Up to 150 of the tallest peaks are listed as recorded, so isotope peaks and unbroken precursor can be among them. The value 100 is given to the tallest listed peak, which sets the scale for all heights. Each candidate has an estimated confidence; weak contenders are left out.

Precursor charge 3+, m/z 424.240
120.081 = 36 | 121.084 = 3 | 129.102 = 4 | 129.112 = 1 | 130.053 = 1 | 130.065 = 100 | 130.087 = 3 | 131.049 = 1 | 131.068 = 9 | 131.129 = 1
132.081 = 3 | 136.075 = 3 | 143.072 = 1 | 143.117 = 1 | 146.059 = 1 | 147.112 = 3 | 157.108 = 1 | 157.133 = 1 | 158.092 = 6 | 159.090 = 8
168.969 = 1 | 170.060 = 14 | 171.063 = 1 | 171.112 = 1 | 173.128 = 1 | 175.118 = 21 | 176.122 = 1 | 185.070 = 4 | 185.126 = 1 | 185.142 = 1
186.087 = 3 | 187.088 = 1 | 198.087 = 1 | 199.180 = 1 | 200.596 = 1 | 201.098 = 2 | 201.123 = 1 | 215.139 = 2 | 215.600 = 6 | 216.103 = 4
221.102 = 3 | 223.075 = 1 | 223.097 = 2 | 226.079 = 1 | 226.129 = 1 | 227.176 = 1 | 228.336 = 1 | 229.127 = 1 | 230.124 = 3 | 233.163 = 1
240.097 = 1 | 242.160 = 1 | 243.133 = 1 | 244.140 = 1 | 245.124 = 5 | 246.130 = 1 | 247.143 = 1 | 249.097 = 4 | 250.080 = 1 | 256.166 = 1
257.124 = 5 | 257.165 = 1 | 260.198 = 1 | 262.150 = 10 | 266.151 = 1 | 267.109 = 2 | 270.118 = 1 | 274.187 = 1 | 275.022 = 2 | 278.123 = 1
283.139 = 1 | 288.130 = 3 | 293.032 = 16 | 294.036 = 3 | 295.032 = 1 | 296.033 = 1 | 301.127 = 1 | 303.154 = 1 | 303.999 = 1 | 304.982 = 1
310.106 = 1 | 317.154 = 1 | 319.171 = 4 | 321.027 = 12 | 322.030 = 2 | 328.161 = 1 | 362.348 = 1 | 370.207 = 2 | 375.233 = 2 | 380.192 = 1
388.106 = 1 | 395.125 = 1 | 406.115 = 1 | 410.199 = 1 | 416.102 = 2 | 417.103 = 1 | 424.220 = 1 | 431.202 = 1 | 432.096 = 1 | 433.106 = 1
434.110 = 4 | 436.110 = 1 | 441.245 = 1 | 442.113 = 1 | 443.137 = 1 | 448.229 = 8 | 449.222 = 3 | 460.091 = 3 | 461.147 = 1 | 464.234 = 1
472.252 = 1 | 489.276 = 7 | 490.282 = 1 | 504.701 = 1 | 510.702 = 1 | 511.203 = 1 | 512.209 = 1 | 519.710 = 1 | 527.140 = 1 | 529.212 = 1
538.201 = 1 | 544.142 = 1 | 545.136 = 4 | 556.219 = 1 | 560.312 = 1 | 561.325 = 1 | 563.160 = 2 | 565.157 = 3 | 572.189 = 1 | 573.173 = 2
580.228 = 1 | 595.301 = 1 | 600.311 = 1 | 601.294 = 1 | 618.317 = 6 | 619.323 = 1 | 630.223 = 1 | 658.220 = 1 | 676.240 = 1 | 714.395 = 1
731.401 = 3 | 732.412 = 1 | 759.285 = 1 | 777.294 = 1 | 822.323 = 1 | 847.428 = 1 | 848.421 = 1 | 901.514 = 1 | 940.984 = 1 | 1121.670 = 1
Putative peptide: NAAIAVLENTVR
Confidence in the match: very strong
Mods: none; Molecular formula: C54H95N17O18; Explained intensity: 15%; Cleavages seen: 10 of 11; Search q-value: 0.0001; Taxon: Mus musculus; Order taken from the database: N1-A2
Fragment assignments: 175.118 (y(1)), 274.187 (y(2)), 375.233 (y(3)), 489.276 (y(4)), 618.317 (y(5)), 731.401 (y(6)), 901.514 (y(8)), 186.087 (b(2)), 257.124 (b(3)), 370.207 (b(4)), 441.245 (b(5)), 157.108 (y(1)-18), 472.252 (y(4)-17), 600.311 (y(5)-18), 601.294 (y(5)-17), 240.097 (b(3)-17), 158.092 (a(2)), 229.127 (a(3)), 129.112 (imm(R)), 176.122 (y(1) M+1), 490.282 (y(4) M+1), 619.323 (y(5) M+1)

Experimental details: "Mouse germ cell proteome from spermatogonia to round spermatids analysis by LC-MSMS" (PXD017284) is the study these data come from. The sample was prepared from Mus musculus. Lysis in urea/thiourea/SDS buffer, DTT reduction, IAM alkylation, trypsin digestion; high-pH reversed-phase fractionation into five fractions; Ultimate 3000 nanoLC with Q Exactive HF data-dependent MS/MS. Recorded for this sample: material: male germ cells; fraction: fraction 3. The protein sample was treated with trypsin for digestion. Instrument = Q Exactive HF; fragmentation = HCD.